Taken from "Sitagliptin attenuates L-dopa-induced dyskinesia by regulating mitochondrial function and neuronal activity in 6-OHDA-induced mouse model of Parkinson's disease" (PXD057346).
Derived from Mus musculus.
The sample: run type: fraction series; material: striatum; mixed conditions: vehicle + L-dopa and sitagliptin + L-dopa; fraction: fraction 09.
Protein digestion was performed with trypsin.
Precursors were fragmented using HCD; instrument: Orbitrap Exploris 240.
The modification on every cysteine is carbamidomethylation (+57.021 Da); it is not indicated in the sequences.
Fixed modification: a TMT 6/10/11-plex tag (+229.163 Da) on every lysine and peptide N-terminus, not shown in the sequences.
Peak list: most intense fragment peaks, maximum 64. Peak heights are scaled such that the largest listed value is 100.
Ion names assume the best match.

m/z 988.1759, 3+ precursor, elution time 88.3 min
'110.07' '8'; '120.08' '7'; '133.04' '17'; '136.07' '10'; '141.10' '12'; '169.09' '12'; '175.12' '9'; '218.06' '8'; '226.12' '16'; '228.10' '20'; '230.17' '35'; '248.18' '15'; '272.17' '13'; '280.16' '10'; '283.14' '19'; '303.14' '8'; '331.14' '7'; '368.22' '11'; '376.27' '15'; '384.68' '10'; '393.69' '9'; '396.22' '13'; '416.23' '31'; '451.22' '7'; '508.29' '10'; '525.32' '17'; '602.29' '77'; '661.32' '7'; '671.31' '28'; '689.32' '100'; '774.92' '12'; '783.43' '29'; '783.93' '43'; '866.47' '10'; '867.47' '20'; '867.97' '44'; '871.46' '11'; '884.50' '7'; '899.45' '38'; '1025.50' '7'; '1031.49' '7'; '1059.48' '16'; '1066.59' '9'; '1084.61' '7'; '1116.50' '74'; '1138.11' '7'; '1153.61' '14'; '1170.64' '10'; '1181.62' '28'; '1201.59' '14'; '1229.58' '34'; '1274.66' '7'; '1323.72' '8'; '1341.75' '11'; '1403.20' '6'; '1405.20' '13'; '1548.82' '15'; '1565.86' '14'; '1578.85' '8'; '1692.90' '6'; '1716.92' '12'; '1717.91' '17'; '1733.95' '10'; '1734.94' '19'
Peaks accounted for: 689.32 [b5], 602.29 [b4], 1116.50 [b9], 783.93 [y15^2 isotope], 899.45 [b7], 230.17 [tag ion], 1229.58 [b10], 416.23 [b2], 783.43 [y15^2], 671.31 [b5-H2O], 867.47 [y17^2], 283.14 [internal-PQG], 1734.94 [y17 isotope], 525.32 [y4], 1717.91 [y17-NH3 isotope], 133.04 [immonium C(cam)], 1059.48 [b8], 226.12 [internal-PQ], 1548.82 [y15-NH3], 1201.59 [a10], 1565.86 [y15], 1153.61 [y11-NH3], 272.17 [y2], 396.22 [internal-PQGI], 774.92 [y15-NH3^2], 1716.92 [y17-NH3], 169.09 [internal-PA], 141.10 [internal-PA-CO], 871.46 [a7], 1733.95 [y17], 1170.64 [y11], 508.29 [y4-NH3], 866.47 [y8-NH3], 175.12 [y1], 1066.59 [y10-NH3], 218.06 [internal-CG], 1323.72 [y13-NH3], 451.22 [internal-PAPQG], 1031.49 [a8], 331.14 [internal-LCG], 661.32 [a5]
Ranking:
#1 ADADSPLCGIPAPQGISSLTSAVPRPR (90%)
PTMs: only the fixed ones
Theoretical neutral mass: 2961.5545 Da
Precursor error: -16.4 ppm
Bonds covered: 12 of 26
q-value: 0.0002
From protein: Rho GTPase-activating protein 33 (Arhgap33, Q80YF9)
Measured neutral mass: 2961.506 Da